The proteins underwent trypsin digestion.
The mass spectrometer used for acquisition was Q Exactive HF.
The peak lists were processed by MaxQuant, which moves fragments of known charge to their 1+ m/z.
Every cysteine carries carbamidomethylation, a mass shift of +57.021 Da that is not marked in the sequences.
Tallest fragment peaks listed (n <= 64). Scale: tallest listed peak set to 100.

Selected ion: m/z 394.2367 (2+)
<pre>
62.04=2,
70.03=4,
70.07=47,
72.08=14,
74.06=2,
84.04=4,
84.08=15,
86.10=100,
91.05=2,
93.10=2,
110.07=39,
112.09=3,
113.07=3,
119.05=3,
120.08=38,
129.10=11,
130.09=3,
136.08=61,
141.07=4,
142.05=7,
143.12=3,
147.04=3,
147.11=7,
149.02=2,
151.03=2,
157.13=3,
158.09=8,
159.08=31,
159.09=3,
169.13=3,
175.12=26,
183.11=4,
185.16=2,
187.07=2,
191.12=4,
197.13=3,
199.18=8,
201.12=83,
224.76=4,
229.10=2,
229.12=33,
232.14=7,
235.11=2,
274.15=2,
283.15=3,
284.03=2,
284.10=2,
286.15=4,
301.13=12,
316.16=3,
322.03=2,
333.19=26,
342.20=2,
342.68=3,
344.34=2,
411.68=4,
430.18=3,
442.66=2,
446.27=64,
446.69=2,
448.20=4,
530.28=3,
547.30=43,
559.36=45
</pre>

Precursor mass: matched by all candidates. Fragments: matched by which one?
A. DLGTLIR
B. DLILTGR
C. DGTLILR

B, peptide DLILTGR. Matches among the b and y ions: 3 for A, 7 for B and 1 for C.

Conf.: 98%
Annotation:
- y1 +R, 175.12
- y2 +G, 232.14
- y3 +T, 333.19
- y4 +L, 446.27
- y5 +I, 559.36
- b2 +DL, 229.12
- b3 +I, 342.20
- y1-NH3, 158.09
- y3-NH3, 316.16
- a2, 201.12
- int. TG-H2O, 141.07
- int. TG, 159.08
- immonium T, 74.06
- immonium L/I, 86.10
- immonium R-NH3, 112.09